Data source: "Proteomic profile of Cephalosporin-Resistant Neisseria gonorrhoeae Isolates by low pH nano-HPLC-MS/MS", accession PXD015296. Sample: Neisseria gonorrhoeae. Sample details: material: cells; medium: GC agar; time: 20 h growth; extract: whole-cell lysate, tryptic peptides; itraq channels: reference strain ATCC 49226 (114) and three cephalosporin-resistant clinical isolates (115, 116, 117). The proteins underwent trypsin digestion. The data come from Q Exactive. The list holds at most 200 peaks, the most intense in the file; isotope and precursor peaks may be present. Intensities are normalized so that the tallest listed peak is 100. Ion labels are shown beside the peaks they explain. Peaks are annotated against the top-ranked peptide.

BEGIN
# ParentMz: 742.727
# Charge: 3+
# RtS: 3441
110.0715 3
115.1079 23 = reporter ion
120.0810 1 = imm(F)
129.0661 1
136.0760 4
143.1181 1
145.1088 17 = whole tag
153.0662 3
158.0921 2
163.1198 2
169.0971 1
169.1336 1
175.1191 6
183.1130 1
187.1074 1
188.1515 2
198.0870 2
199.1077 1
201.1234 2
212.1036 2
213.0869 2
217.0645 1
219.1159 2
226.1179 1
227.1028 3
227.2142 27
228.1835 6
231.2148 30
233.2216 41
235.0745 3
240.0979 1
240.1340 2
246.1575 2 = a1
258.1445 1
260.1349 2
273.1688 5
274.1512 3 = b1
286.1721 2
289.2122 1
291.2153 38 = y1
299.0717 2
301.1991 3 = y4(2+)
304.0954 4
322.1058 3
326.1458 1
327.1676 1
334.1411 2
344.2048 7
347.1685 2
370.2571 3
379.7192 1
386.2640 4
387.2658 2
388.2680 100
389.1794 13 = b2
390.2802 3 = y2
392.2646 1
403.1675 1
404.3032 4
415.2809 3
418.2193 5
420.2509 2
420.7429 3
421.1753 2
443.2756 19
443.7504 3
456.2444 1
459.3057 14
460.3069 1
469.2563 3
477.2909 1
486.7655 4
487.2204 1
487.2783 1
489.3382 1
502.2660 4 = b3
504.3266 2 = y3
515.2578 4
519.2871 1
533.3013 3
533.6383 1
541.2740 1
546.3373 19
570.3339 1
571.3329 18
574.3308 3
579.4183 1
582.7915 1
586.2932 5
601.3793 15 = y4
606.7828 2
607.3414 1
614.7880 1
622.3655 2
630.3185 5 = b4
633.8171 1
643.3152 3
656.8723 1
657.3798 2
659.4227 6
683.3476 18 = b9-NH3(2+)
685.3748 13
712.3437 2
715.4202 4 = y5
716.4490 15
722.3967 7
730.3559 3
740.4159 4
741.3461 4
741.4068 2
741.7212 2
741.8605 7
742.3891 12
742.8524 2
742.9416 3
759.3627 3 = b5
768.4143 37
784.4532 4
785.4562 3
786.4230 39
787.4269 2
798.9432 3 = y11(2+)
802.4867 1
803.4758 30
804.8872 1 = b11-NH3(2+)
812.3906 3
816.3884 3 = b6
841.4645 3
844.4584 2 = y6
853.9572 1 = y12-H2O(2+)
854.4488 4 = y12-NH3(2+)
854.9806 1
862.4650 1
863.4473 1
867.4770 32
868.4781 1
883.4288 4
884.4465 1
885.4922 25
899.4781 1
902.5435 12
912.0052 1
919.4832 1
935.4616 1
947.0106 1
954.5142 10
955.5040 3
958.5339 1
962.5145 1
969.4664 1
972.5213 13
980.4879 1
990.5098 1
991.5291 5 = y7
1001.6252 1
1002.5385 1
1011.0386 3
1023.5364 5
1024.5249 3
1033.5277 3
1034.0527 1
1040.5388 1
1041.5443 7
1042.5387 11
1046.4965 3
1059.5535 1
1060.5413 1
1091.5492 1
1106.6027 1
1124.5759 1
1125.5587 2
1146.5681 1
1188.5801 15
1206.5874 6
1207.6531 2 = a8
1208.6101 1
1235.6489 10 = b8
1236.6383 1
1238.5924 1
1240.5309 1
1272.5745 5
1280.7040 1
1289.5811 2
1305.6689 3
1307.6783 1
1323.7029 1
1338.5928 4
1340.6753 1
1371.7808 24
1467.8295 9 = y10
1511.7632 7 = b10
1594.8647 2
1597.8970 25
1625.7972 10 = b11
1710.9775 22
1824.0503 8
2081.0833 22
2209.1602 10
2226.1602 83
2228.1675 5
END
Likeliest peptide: (itraq4)-EDLQEGFK(itraq4)FENPNVK(itraq4) [90%]
PTMs: an iTRAQ 4-plex tag on the N-terminus, an iTRAQ 4-plex tag on K8 and an iTRAQ 4-plex tag on K15
Molecular formula: C92[13C]9H156N23[15N]3O30
Monoisotopic mass: 2225.1694 Da
Source protein: Iron-binding protein IscA (iscA, A0A1D3F824)
Organism: Neisseria gonorrhoeae
Order not fixed by the main ion series: F7-K8